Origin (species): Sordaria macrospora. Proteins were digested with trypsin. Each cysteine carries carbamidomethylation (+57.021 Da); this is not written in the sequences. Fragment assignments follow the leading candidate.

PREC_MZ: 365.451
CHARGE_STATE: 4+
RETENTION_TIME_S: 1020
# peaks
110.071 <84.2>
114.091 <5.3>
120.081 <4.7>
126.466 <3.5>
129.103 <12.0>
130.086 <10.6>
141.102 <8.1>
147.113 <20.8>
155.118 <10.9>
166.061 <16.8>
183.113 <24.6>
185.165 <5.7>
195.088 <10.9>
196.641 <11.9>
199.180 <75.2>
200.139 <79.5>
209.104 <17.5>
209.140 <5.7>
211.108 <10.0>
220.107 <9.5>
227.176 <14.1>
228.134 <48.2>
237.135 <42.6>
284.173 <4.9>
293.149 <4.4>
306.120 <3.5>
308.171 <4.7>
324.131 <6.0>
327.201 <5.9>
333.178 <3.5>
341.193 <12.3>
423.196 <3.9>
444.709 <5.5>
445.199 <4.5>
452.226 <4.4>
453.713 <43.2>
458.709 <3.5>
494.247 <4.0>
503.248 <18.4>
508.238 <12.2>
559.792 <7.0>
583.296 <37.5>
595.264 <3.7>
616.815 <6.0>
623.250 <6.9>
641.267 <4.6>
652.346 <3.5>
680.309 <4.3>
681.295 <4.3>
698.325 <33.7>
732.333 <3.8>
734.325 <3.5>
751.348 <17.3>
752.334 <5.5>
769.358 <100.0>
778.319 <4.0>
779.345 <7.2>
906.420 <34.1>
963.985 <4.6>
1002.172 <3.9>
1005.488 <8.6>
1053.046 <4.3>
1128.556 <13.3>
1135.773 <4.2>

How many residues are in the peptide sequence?
Peptide length = 14 residues.

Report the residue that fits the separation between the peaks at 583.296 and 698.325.
The step is 115.029; aspartate (D) has residue mass 115.027 and matches it.

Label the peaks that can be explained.
m/z 769.358: y8
m/z 110.071: immonium H
m/z 200.139: int LN-CO
m/z 199.180: a2
m/z 228.134: int LN
m/z 453.713: y9(2+)
m/z 237.135: int VH
m/z 583.296: y6
m/z 906.420: y9
m/z 698.325: y7
m/z 147.113: y1
m/z 503.248: y10(2+)
m/z 209.104: int HA
m/z 751.348: y8-H2O
m/z 227.176: b2
m/z 341.193: y3
m/z 129.103: y1-H2O
m/z 195.088: int GH
m/z 130.086: y1-NH3
m/z 1005.488: y10
m/z 616.815: y12(2+)
m/z 324.131: int HAD
m/z 327.201: int NIV
m/z 209.140: int VH-CO
m/z 444.709: y9-H2O(2+)
m/z 752.334: y8-NH3
m/z 284.173: y2
m/z 308.171: int VHA
m/z 445.199: y9-NH3(2+)
m/z 452.226: y4-NH3
m/z 680.309: y7-H2O
m/z 681.295: y7-NH3
m/z 494.247: y10-H2O(2+)
m/z 423.196: int VHAD

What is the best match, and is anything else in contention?
- LLNIVHADGGQGHK | 99%

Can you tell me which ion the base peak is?
m/z 769.358 = y8; the last 8 residues (ADGGQGHK), charge 1+.

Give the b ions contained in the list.
b2.

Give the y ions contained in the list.
y1, y2, y3, y6, y7, y8, y9, y10 and y12.